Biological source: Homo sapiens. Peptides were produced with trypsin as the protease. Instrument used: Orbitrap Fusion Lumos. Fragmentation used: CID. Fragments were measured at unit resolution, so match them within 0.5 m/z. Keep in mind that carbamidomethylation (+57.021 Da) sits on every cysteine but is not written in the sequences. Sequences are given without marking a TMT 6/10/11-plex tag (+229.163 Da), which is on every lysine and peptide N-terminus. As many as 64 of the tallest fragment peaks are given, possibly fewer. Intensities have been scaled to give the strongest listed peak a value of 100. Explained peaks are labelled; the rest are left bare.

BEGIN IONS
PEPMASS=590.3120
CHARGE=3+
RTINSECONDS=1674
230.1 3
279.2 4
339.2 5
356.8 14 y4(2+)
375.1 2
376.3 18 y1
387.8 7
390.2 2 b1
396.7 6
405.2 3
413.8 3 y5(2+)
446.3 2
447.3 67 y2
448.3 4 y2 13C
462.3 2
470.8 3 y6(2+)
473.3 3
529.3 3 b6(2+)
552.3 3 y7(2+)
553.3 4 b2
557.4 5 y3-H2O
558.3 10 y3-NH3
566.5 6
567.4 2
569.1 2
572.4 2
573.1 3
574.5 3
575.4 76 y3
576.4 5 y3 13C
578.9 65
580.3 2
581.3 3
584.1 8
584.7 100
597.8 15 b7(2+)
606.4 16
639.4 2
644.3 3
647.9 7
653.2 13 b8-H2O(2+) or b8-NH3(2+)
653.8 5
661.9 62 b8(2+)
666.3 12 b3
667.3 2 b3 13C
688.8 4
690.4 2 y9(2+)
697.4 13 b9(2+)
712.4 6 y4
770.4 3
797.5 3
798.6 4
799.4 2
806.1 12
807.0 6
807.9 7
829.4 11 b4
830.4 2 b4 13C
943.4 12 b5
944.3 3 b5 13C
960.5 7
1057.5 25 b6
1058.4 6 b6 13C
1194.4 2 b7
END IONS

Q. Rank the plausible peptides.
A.
1) CYLYNNHQAK (0.99)